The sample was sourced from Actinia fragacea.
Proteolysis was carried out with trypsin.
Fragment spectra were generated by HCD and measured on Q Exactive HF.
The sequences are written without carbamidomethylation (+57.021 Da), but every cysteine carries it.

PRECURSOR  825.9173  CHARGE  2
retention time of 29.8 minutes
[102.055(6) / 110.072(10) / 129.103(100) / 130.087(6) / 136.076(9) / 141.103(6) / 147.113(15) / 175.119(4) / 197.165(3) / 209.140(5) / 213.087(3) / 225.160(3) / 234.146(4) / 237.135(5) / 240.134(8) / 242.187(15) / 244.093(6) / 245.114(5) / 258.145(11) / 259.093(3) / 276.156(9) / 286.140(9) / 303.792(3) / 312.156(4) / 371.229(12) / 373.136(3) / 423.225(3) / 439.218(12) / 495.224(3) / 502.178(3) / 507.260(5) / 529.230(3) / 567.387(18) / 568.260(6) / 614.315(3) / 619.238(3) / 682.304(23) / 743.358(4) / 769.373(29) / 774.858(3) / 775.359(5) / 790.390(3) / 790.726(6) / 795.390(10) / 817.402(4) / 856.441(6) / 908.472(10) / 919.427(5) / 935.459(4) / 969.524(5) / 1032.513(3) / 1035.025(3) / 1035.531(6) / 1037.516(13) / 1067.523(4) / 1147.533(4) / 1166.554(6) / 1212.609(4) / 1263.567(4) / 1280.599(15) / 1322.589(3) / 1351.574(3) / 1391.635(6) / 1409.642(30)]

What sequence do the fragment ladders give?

Precursor m/z 825.9173, charge 2+, neutral mass 1649.820 Da.

The y ladder begins at 19.018 (water plus a proton) and is read from the C-terminus:
y1 147.113: +128.095 = K
y2 276.156: +129.043 = E
y3 439.218: +163.062 = Y
y4 568.260: +129.042 = E
y5 682.304: +114.044 = N
y6 795.390: +113.086 = L/I
y7 908.472: +113.082 = L/I
y8 1037.516: +129.044 = E
y9 1166.554: +129.038 = E
y10 1280.599: +114.045 = N
y11 1409.642: +129.043 = E
Remaining mass between the last y ion and MH+: 241.19 = maybe K + L/I; order not shown

Take a proton (1.007) as the start and read the b series from the N-terminus:
b2 242.187: +241.180 = maybe K + L/I; order not shown
b3 371.229: +129.042 = E
b5 614.315: +243.086 = maybe D + Q, or E + N, or G + W; order not shown
b6 743.358: +129.043 = E
b7 856.441: +113.083 = L/I
b8 969.524: +113.083 = L/I
b10 1212.609: +243.085 = maybe D + Q, or E + N, or G + W; order not shown
Step from the last b ion to MH+ less water: 420.21 = a gap of unknown composition

Putting the steps together: {241.180}ENEELLNEYEK. This is not a full sequence. I and L are not distinguished.

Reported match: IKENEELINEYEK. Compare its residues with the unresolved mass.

241.180 = IK (calculated 241.179)
Total: 1649.815 Da calculated, 1649.820 Da from the precursor.

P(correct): 0.99
Peak annotations:
y1: 147.113
y2: 276.156
y3: 439.218
y4: 568.260
y5: 682.304
y6: 795.390
y7: 908.472
y8: 1037.516
y9: 1166.554
y10: 1280.599
y11: 1409.642
y12^2: 769.373
b2: 242.187
b3: 371.229
b5: 614.315
b6: 743.358
b7: 856.441
b8: 969.524
b10: 1212.609
y1-H2O: 129.103
y1-NH3: 130.087
y2-H2O: 258.145
y10-NH3: 1263.567
y11-H2O: 1391.635
b2-NH3: 225.160
p-NH3^2: 817.402
int(EN): 244.093
int(EE): 259.093
int(ENE): 373.136
int(ENEE): 502.178
imm(E): 102.055
imm(Y): 136.076